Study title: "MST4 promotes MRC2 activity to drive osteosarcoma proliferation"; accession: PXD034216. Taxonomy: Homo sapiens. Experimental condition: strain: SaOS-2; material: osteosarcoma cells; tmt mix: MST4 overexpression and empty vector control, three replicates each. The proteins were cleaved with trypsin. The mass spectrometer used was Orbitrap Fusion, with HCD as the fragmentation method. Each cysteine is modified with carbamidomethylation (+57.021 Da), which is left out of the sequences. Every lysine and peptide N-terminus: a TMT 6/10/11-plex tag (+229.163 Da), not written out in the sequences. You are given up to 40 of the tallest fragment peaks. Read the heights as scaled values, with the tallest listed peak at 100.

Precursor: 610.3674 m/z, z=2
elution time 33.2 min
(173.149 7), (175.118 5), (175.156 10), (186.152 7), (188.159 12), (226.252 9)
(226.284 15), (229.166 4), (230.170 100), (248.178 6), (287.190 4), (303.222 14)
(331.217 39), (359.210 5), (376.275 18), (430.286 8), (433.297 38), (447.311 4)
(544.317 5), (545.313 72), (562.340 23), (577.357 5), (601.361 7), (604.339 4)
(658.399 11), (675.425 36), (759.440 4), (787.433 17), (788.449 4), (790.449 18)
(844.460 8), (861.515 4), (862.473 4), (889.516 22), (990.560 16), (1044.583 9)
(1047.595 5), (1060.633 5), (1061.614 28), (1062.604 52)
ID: TVDIEGK
Confidence: 75%
Other contenders: TVDLEGK - 25%
The sequence fits with Ile and with Leu.
Measured neutral mass: 1218.720 Da
Annotated peaks under the best match:
| m/z | ion |
|---|---|
| 376.28 | y1 |
| 433.30 | y2 |
| 562.34 | y3 |
| 675.43 | y4 |
| 790.45 | y5 |
| 889.52 | y6 |
| 331.22 | b1 |
| 430.29 | b2 |
| 545.31 | b3 |
| 658.40 | b4 |
| 787.43 | b5 |
| 844.46 | b6 |
| 303.22 | a1 |
| 759.44 | a5 |
| 601.36 | parent-H2O²⁺ |
| 230.17 | whole tag |